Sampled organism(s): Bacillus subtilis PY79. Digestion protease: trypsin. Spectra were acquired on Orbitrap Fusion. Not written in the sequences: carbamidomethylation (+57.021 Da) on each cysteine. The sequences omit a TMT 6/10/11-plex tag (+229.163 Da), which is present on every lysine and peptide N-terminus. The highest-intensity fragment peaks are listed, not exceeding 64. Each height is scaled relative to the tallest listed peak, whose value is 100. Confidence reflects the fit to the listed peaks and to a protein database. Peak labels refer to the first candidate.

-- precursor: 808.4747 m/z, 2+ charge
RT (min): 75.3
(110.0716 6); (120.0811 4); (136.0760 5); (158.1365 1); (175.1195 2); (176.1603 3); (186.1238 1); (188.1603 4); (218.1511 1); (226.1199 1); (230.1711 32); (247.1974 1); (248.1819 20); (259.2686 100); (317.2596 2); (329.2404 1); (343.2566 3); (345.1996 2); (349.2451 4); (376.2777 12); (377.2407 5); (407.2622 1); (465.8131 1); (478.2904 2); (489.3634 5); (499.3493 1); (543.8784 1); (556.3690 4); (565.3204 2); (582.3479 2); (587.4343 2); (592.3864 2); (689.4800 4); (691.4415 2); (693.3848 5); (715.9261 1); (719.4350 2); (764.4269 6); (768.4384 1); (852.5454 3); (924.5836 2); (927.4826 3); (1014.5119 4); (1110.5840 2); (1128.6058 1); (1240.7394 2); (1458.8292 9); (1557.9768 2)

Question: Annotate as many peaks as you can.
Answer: 376.2777 = y1 +K | 489.3634 = y2 +L | 689.4800 = y4 +SL | 852.5454 = y5 +Y | 377.2407 = b1 +F | 478.2904 = b2 +T | 565.3204 = b3 +S | 693.3848 = b4 +Q | 927.4826 = b6 +AY | 1014.5119 = b7 +S | 1110.5840 = b8-NH3 | 349.2451 = a1 | 120.0811 = immonium F | 136.0760 = immonium Y | 230.1711 = whole tag

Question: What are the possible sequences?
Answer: FTSQAYSLLK
Confidence: 0.99
Other possibilities: none

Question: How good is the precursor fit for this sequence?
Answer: Referenced to the computed m/z of 808.4766, the error is -2.4 ppm.

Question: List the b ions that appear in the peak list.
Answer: b1, b2, b3, b4, b6 and b7.

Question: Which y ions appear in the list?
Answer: y1, y2, y4 and y5.